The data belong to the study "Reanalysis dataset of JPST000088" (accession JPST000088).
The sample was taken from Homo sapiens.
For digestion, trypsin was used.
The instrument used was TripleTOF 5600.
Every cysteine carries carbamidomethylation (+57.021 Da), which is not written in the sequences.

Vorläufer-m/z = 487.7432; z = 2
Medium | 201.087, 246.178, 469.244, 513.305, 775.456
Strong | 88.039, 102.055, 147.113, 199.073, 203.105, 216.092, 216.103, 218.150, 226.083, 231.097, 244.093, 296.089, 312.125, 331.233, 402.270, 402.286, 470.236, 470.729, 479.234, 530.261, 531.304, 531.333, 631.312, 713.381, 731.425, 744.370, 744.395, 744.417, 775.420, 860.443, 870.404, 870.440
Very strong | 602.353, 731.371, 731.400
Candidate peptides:
1) NEEAEALAK (prob. 99%)
Modified residues: none; Molecular formula: C40H67N11O17; Calculated monoisotopic mass: 973.4716 Da; Mass error: +0.2 ppm; Matched intensity: 45%; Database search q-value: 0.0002; Taxon: Homo sapiens; Precursor neutral mass: 973.472 Da; Order taken from the database: none
Ion assignments:
- 602.353: y6+
- 731.400: y7+
- 218.150: y2+
- 244.093: b2+
- 226.083: b2-H2O+
- 713.381: y7-H2O+
- 531.304: y5+
- 331.233: y3+
- 402.270: y4+
- 479.234: prec-NH3++
- 147.113: y1+
- 860.443: y8+
- 102.055: imm(E)
- 201.087: internal EA
- 513.305: y5-H2O+